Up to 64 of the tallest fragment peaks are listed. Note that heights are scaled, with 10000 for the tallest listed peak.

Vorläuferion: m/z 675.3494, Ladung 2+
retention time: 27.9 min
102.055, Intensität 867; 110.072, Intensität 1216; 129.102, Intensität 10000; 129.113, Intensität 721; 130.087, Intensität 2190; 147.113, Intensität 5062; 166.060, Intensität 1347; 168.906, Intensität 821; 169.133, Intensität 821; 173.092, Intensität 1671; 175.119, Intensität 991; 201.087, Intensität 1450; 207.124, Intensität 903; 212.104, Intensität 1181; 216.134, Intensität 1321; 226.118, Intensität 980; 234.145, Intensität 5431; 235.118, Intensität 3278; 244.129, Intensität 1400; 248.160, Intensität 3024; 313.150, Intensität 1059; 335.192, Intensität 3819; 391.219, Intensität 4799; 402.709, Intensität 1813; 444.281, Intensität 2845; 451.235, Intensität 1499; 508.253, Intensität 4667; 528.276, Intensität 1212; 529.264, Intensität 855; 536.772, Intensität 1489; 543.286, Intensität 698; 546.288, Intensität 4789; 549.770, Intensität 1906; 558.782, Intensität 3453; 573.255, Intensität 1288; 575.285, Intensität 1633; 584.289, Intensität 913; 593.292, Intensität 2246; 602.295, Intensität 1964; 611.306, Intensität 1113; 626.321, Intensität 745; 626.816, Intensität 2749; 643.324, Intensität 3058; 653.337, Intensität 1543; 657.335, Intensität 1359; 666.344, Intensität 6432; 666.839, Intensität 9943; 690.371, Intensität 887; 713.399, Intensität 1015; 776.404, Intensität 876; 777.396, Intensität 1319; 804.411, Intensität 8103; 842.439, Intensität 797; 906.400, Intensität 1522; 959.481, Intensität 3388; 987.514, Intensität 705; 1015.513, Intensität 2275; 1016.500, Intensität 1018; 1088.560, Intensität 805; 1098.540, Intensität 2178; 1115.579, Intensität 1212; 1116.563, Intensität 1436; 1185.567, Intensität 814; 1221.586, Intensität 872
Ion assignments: y1+ +K (147.113) | y2+ +S (234.145) | y3+ +T (335.192) | y5+ +PN (546.288) | y9+ (959.481) | y10+ +R (1115.579) | y11++ +H (626.816) | b2+ +PH (235.118) | b3+ +R (391.219) | b6+ +PTT (690.371) | b7+ +N (804.411) | b7++ (402.709) | b8++ +P (451.235) | b9+ +N (1015.513) | b9++ (508.253) | b10+ +T (1116.563) | b10++ (558.782) | b11++ +S (602.295) | y1-H2O+ (129.102) | y1-NH3+ (130.087) | y2-H2O+ (216.134) | y5-H2O+ (528.276) | y5-NH3+ (529.264) | b10-H2O+ (1098.540) | b10-H2O++ (549.770) | b11-H2O+ (1185.567) | b11-H2O++ (593.292) | a2+ (207.124) | a9+ (987.514) | a10+ (1088.560) | p-H2O++ (666.344) | p-NH3++ (666.839) | internal-NP (212.104) | internal-TNP (313.150) | Imm-H (110.072) | Imm-R (129.113)
Peptide candidates:
- PHRPTTNPNTSK	confident
Modified residues: none
Formula: C56H92N20O19
Calculated mass: 1348.6848 Da
Precursor mass error: -0.4 ppm
Explained intensity: 74%
Cleavages seen: 9 of 11
From protein: Cysteine and glycine-rich protein 2 (CSRP2, Q16527)
Protein positions: 97-108
Precursor neutral mass: 1348.684 Da

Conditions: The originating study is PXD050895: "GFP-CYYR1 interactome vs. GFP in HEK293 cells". Taxonomy: Homo sapiens. The sample: strain: HEK293; material: cell lysate; extract: GFP-Trap affinity pull-down. Peptides were produced with trypsin as the protease. The instrument in this experiment was Q Exactive HF-X; ions were fragmented by HCD.